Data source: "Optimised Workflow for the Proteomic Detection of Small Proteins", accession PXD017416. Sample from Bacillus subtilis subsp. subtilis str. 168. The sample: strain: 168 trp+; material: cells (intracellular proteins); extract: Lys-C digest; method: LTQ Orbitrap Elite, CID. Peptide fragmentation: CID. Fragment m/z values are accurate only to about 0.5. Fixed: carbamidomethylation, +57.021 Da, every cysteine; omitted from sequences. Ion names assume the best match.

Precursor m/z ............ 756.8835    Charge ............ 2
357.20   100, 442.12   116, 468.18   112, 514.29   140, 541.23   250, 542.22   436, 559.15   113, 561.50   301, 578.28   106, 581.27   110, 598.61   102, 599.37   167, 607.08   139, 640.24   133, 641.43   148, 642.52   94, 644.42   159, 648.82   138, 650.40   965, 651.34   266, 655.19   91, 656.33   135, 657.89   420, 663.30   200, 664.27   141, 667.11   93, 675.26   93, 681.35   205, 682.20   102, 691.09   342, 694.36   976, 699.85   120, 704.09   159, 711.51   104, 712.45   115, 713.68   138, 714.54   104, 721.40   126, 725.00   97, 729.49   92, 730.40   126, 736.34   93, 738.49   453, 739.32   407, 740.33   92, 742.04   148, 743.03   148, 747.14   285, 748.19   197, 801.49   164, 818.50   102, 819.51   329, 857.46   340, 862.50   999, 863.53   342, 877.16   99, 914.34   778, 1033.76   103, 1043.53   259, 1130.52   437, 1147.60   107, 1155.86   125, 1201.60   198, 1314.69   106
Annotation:
468.18: y4
599.37: b6
656.33: b7
657.89: y12²⁺
694.36: y6
801.49: b8-H2O
819.51: b8
857.46: y7
914.34: y8
1043.53: y9
1130.52: y10
1201.60: y11
1314.69: y12
Candidate peptides: {"VVLASEGYPESYAK": "high"}
Chemical formula: C69H105N15O23
Calculated mass: 1511.7508 Da
Precursor mass error: +1.1 ppm
Backbone bonds with an ion: 8 of 13
Protein's organism: Bacillus subtilis
Order taken from the database: P9-E10, S11-K14